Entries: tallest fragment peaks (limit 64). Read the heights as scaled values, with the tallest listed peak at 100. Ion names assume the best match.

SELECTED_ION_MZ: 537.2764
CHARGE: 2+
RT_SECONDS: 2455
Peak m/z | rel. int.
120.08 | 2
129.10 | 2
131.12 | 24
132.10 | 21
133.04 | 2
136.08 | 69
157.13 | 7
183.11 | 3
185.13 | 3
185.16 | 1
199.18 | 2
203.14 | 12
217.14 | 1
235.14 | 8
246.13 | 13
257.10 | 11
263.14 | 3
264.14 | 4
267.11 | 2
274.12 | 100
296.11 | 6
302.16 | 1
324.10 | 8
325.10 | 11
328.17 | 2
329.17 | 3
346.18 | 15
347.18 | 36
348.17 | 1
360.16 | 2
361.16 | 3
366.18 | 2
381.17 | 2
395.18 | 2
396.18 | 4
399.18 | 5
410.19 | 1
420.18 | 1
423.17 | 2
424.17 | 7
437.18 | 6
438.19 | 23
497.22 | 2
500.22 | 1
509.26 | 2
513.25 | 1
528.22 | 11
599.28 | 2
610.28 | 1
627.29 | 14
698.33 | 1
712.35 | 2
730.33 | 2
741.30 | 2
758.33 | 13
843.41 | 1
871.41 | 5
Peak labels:
mz,ion
132.10,y1
203.14,y2
399.18,b3
528.22,b4
627.29,b5
758.33,b6
871.41,b7
185.13,y2-H2O
381.17,b3-H2O
741.30,b6-NH3
730.33,a6
843.41,a7
120.08,Imm-F
Peptide: NFHEVMLAL 0.99
PTMs: none; Mass error: +0.6 ppm; Backbone bonds with an ion: 6 of 8; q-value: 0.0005; Species: Homo sapiens; Observed mass: 1072.538 Da; Order not shown by the fragments: N1-H3

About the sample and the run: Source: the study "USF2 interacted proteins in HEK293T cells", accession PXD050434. The sample derives from Homo sapiens. Sample details: strain: HEK293T; material: cells; genotype: overexpression of GFP-USF2; treatment: GFP-Trap pull-down (bait GFP-USF2); extract: GFP-Trap eluate. Enzymatic digestion was performed using trypsin. Acquisition: HCD on Orbitrap Exploris 240.